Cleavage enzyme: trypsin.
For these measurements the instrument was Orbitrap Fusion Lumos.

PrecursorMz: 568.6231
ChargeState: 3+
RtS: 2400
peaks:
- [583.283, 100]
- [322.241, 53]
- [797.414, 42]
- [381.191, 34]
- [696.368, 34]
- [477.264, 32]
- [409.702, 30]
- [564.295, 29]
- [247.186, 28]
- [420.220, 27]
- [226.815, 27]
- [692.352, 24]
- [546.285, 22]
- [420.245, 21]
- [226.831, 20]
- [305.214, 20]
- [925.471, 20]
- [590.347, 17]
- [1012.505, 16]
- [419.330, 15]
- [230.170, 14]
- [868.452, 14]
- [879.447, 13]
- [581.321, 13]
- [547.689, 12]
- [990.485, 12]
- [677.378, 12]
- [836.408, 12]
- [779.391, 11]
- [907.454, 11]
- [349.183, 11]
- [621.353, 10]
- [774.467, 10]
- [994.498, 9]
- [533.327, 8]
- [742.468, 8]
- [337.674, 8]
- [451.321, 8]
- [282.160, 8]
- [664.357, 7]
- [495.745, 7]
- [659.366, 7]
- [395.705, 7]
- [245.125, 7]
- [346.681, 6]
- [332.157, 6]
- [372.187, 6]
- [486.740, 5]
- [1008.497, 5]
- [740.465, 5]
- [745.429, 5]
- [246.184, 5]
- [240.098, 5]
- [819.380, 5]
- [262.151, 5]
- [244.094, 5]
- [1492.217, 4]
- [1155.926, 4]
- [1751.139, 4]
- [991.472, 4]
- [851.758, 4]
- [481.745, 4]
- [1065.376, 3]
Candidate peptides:
  [TMTpro]-N[Deamidated]GSQSGATLYASSR | secure
PTMs: a TMTpro tag on the N-terminus and deamidation on N1
Monoisotopic mass: 1702.8447 Da
Precursor error: +1.6 ppm
Intensity explained: 53%
Bond coverage: 12 of 13
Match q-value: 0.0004
Peak labels: 262.15 y2, 349.18 y3, 420.22 y4, 583.28 y5, 696.37 y6, 797.41 y7, 868.45 y8, 925.47 y9, 1012.51 y10, 420.25 b1, 477.26 b2, 564.30 b3, 692.35 b4, 779.39 b5, 836.41 b6, 1008.50 b8, 245.13 y2-NH3, 332.16 y3-NH3, 994.50 y10-H2O, 546.29 b3-H2O, 819.38 b6-NH3, 990.49 b8-H2O, 991.47 b8-NH3, 664.36 a4, 305.21 whole tag